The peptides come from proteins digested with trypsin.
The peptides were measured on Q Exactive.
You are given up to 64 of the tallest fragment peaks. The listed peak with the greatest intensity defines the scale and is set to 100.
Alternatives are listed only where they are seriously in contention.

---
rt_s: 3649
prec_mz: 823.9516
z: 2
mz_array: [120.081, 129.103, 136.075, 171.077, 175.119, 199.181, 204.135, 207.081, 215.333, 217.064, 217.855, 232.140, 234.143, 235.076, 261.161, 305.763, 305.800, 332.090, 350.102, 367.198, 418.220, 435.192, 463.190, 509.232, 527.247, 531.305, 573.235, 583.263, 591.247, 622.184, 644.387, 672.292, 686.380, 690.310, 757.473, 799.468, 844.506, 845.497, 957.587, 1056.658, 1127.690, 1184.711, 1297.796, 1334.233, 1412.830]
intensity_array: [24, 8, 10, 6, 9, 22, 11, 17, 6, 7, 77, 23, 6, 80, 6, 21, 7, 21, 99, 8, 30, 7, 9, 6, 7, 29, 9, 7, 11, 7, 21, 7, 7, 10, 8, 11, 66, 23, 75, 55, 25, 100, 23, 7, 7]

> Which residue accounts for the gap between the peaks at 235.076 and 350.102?
The distance between the peaks is 115.026, which fits the residue mass of aspartate (D), 115.027.

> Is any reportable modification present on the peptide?
Yes. To report: oxidation on M1.

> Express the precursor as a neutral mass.
Applying (m/z − 1.00728) × 2 yields 1645.889 Da.

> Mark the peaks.
175.12	y1
232.14	y2
418.22	y3
531.31	y4
644.39	y5
757.47	y6
844.51	y7
957.59	y8
1056.66	y9
1127.69	y10
1184.71	y11
1297.80	y12
1412.83	y13
235.08	b2
350.10	b3
463.19	b4
591.25	b6
690.31	b7
171.08	b2-CH4SO
217.06	b2-H2O
332.09	b3-H2O
527.25	b6-CH4SO
573.24	b6-H2O
207.08	a2
435.19	a4

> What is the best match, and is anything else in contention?
M[Oxidation]SDLGAVISLLLWGR [very strong]

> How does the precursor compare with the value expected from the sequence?
Compared with the calculated m/z (823.9504), the error amounts to +1.5 ppm.